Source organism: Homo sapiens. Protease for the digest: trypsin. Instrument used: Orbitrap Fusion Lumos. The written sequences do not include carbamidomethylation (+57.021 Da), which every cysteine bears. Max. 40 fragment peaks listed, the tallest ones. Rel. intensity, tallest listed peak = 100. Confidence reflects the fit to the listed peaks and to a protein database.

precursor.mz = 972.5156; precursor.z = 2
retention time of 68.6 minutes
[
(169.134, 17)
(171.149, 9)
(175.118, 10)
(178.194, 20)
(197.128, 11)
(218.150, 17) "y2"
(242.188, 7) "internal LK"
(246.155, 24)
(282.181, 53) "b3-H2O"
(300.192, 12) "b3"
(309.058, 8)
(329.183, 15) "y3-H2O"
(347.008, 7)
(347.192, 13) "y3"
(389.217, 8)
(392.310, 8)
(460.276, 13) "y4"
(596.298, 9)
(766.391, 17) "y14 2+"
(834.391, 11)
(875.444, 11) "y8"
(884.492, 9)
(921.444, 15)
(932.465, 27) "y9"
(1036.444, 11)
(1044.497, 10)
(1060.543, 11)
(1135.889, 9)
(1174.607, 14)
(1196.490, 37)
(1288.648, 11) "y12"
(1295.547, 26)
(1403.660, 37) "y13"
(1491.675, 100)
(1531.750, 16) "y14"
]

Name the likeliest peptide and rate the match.
1. VSLLKDDLQGAQSEIEAK: near certain

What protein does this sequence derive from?
Sarcolemmal membrane-associated protein (SLMAP, Q14BN4), residues 479 to 496.

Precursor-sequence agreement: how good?
The computed m/z is 972.5178; the error is therefore -2.3 ppm.

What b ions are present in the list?
b3.